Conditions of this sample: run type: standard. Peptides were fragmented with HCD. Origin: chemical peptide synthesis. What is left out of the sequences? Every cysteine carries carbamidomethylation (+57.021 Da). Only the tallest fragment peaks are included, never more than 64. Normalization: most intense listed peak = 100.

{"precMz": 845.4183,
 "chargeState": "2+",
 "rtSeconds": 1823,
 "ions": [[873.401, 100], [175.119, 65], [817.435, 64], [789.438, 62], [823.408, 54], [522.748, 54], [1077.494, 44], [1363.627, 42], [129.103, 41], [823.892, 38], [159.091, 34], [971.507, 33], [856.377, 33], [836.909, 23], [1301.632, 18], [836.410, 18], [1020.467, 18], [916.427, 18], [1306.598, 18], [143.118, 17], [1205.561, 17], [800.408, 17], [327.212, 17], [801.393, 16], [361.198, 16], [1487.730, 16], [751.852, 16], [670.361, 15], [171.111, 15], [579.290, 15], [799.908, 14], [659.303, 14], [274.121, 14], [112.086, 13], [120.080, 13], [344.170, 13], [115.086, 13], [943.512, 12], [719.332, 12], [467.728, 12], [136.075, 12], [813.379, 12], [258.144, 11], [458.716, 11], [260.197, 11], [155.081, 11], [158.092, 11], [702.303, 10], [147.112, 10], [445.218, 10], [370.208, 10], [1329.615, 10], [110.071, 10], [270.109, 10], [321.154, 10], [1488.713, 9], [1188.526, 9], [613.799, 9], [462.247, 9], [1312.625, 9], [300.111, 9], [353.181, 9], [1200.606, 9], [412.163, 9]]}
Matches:
* VARGTQGFPGPCTWR [0.99]
Elemental formula: C74H112N24O20S
Monoisotopic mass: 1688.8205 Da
Intensity explained: 63%
Bonds covered: 11 of 14
Order not fixed by the main ion series: V1-A2, P9-G10, P11-C12
Fragment matches: 112.086 -> immonium R-NH3; 120.080 -> immonium F; 143.118 -> a2+; 155.081 -> internal-PG; 158.092 -> y1-NH3+; 159.091 -> immonium W; 171.111 -> b2+; 175.119 -> y1+; 327.212 -> b3+; 344.170 -> y2-NH3+; 361.198 -> y2+; 412.163 -> internal-PGPC; 445.218 -> y3-NH3+; 462.247 -> y3+; 670.361 -> b7+; 702.303 -> y5-NH3+; 719.332 -> y5+; 751.852 -> y13-NH3++; 789.438 -> a8+; 800.408 -> b8-NH3+; 817.435 -> b8+; 836.410 -> p-H2O++; 836.909 -> p-NH3++; 856.377 -> y7-NH3+; 873.401 -> y7+; 943.512 -> a10+; 971.507 -> b10+; 1020.467 -> y8+; 1077.494 -> y9+; 1188.526 -> y10-NH3+; 1205.561 -> y10+; 1306.598 -> y11+; 1312.625 -> b13-NH3+; 1329.615 -> b13+; 1363.627 -> y12+